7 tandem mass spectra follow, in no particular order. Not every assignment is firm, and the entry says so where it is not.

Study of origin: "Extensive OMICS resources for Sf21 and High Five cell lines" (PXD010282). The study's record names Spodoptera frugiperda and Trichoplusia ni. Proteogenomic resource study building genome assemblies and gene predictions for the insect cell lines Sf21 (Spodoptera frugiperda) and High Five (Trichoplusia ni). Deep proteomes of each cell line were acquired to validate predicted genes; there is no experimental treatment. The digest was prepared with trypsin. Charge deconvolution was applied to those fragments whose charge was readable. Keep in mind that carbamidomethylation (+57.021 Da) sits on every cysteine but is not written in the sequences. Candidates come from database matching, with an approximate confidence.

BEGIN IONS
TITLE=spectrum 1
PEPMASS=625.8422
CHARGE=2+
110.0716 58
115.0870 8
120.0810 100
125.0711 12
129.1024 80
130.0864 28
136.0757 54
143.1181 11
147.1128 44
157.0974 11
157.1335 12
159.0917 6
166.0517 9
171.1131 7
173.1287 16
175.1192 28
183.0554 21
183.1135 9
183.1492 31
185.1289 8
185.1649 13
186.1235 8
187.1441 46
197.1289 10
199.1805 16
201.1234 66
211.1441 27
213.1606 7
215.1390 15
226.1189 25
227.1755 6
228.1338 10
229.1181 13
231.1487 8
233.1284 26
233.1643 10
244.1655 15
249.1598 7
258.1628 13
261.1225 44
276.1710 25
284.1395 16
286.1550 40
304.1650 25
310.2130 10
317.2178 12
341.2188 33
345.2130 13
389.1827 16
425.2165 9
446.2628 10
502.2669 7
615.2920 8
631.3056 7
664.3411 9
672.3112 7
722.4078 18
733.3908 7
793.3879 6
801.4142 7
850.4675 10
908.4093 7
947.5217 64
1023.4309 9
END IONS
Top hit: not identified

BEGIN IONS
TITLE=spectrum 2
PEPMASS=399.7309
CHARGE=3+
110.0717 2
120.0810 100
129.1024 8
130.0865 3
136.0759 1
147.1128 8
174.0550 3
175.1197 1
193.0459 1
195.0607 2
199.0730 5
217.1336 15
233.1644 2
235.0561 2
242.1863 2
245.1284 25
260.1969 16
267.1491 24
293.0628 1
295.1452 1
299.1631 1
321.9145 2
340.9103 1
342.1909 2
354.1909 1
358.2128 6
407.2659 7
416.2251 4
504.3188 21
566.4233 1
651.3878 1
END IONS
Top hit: unknown

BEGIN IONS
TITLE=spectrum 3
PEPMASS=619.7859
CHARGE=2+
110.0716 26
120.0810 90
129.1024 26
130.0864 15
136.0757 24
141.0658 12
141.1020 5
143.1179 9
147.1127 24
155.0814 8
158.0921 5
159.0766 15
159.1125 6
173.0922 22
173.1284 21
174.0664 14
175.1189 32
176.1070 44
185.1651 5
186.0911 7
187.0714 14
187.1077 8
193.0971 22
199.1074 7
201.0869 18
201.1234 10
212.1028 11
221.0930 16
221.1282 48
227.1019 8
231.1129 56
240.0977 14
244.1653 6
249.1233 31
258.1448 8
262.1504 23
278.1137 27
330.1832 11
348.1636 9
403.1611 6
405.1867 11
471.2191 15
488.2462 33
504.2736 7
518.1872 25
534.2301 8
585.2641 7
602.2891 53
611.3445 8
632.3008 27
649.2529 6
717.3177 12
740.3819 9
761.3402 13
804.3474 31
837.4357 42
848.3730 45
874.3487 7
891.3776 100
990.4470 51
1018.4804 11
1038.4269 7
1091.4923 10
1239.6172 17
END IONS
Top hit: GYGLSEGSPSER
Conf.: fairly high
Explained intensity: 21%
Matched peaks: 848.3730: b9, 488.2462: y4, 175.1189: y1, 278.1137: b3, 632.3008: y6, 136.0757: imm. Y, 193.0971: a2, 221.0930: b2, 471.2191: y4-NH3, 761.3402: y7, 1018.4804: y10, 258.1448: GLS internal, 158.0921: y1-NH3
Looks chimeric with: FTVSSDNPESR (2+, m/z 619.79): 249.1233: b2, 262.1504: y2, 602.2891: y5, 717.3177: y6, 804.3474: y7, 891.3776: y8, 990.4470: y9, 1091.4923: y10

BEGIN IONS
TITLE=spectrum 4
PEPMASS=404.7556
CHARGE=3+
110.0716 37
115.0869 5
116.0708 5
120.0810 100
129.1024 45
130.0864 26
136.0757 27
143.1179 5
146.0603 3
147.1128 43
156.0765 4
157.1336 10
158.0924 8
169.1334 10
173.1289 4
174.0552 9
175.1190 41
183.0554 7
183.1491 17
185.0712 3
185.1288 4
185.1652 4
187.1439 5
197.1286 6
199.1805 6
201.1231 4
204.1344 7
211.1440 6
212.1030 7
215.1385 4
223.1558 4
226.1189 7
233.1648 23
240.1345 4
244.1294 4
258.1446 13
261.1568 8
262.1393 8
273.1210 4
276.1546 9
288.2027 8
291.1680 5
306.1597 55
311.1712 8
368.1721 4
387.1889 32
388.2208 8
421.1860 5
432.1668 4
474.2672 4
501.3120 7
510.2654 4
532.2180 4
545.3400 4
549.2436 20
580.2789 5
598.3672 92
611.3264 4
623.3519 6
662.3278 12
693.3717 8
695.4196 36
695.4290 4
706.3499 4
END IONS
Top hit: no peptide assigned

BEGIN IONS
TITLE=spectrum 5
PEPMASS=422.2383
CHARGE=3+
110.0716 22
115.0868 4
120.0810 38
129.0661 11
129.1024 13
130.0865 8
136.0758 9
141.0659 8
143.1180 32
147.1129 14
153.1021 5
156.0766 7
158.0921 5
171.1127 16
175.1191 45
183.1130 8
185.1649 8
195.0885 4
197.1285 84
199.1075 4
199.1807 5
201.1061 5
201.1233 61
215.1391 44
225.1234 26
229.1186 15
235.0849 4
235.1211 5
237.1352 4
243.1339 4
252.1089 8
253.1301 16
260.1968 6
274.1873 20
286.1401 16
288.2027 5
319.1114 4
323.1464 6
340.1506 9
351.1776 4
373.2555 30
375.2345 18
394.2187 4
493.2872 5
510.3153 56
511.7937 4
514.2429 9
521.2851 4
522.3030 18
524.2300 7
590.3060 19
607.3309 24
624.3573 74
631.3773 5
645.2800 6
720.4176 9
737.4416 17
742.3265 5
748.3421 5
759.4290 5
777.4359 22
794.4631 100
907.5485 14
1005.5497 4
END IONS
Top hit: not identified

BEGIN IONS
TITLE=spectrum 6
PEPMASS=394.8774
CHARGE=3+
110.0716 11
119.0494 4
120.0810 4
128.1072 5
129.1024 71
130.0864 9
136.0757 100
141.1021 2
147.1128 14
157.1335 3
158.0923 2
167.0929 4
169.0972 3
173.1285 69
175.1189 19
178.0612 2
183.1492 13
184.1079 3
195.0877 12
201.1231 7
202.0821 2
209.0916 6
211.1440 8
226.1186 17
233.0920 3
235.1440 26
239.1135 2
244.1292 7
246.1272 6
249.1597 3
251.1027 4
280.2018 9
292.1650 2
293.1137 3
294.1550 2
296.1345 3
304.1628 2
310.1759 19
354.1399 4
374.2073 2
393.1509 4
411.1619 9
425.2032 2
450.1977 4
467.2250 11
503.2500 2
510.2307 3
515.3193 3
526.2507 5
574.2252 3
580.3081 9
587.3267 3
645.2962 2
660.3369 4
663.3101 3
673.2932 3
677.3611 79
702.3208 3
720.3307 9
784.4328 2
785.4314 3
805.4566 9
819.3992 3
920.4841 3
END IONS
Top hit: VYDKPIYER
Conf.: high
Explained intensity: 46%
Matched peaks: 136.0757: imm. Y, 677.3611: y5, 235.1440: a2, 175.1189: y1, 183.1492: PI-CO internal, 467.2250: y3, 805.4566: y6, 580.3081: y4, 211.1440: PI internal, 244.1292: DK internal, 450.1977: y3-NH3, 660.3369: y5-NH3, 920.4841: y7, 293.1137: YE internal, 304.1628: y2, 374.2073: PIY internal, 158.0923: y1-NH3, 503.2500: PIYE internal

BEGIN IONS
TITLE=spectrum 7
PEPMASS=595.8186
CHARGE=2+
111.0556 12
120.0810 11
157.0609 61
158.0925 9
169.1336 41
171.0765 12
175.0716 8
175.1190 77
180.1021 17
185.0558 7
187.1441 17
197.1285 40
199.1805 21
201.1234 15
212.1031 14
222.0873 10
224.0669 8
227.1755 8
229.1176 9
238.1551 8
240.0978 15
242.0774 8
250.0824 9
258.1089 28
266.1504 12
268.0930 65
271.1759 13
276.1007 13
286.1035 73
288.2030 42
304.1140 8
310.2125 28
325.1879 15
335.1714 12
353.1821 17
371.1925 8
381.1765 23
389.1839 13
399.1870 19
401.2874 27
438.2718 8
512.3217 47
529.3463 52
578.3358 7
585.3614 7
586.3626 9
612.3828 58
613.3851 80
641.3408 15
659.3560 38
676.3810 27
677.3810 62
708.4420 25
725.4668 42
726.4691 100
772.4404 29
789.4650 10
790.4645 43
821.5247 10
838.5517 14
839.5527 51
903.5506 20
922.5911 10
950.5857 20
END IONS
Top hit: no confident match